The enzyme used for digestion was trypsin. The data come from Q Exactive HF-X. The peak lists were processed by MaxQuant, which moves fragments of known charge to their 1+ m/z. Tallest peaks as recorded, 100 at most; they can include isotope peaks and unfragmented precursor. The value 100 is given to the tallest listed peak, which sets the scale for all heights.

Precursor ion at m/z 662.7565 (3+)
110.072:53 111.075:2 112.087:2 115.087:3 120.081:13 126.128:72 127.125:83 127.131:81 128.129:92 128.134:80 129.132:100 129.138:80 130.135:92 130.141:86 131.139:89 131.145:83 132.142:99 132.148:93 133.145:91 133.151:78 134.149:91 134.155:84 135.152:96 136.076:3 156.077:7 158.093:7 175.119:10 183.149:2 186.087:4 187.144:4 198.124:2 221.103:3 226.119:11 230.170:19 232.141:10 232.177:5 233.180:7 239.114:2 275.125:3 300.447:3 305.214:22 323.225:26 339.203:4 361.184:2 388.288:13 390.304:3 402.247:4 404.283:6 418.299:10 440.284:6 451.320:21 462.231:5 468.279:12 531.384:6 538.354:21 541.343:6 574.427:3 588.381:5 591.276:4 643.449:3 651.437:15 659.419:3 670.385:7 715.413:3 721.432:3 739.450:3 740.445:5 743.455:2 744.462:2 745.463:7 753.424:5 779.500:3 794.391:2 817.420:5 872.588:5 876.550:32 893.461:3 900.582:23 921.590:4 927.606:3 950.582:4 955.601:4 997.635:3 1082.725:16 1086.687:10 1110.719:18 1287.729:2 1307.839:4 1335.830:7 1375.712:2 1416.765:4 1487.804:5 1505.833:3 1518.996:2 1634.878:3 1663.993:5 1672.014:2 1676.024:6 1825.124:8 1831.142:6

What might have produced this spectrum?
(tmtpro)-YK(tmtpro)PLPQISK(tmtpro)
Confidence: firm, 99%
Competing matches: nothing close

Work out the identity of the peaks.
m/z 126.128: reporter ion
m/z 127.125: reporter ion
m/z 127.131: reporter ion
m/z 128.129: reporter ion
m/z 128.134: reporter ion
m/z 129.132: reporter ion
m/z 129.138: reporter ion
m/z 130.135: reporter ion
m/z 130.141: reporter ion
m/z 131.139: reporter ion
m/z 131.145: reporter ion
m/z 132.142: reporter ion
m/z 132.148: reporter ion
m/z 133.145: reporter ion
m/z 133.151: reporter ion
m/z 134.149: reporter ion
m/z 134.155: reporter ion
m/z 135.152: reporter ion
m/z 136.076: Y immonium
m/z 305.214: cleaved tag
m/z 339.203: internal-LPQ
m/z 440.284: a1
m/z 451.320: y1
m/z 468.279: b1
m/z 538.354: y2
m/z 643.449: internal-K(tmtpro)PL
m/z 651.437: y3
m/z 659.419: b6-H2O++
m/z 779.500: y4
m/z 872.588: a2
m/z 876.550: y5
m/z 900.582: b2
m/z 997.635: b3
m/z 1082.725: a4
m/z 1086.687: y7
m/z 1110.719: b4
m/z 1307.839: a6
m/z 1335.830: b6
m/z 1518.996: y8

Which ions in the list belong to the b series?
b1, b2, b3, b4 and b6.

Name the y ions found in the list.
y1, y2, y3, y4, y5, y7 and y8.

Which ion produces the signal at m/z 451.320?
m/z 451.320 is labelled y1, which refers to the last residue (K), charge 1+.

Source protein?
Phosphatidylinositol-3-phosphatase SAC1 (SACM1L, Q9NTJ5), residues 272 to 280.